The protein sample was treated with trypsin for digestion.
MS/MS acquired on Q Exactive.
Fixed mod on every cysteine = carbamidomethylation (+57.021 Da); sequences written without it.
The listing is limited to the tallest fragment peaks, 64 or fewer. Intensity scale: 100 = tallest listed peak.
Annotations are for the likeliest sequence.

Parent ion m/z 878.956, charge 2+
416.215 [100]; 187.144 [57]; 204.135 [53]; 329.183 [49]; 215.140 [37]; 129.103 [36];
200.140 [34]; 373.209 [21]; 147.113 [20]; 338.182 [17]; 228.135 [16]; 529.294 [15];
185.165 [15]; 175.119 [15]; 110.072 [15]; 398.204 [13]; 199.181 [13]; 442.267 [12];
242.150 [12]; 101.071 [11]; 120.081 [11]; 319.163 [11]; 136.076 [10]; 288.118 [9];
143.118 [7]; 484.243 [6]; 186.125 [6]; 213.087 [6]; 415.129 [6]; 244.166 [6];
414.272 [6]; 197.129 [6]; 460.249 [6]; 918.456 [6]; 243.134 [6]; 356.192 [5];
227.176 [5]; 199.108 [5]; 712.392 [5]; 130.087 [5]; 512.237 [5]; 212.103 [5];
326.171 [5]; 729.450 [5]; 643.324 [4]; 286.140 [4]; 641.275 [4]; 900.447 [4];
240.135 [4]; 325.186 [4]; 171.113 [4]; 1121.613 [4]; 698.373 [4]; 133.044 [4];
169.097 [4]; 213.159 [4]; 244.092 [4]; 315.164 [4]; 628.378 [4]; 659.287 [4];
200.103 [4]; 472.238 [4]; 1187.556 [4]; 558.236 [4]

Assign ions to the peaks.
y1 147.113, y2 204.135, y3 319.163, y4 416.215, y5 529.294, b2 215.140, b3 329.183, b4 442.267, y1-18 129.103, y1-17 130.087, y2-18 186.125, y4-18 398.204, b2-18 197.129, a2 187.144, a4 414.272, int. LN-28 200.140, int. PD 213.087, int. LN 228.135, int. IQ 242.150, int. EI 243.134, int. TGE 288.118, int. IPD 326.171, int. NIQ 356.192, immonium Q 101.071

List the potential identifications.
{"TLNIQTGEIEEIPDGK": 0.99}

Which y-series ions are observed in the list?
y1, y2, y3, y4 and y5.

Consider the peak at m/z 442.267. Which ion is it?
Peak m/z 442.267 -> b4: the first 4 residues (TLNI), charge 1+.

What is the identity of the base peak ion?
Peak m/z 416.215 -> y4: the last 4 residues (PDGK), charge 1+.

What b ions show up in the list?
b2, b3 and b4.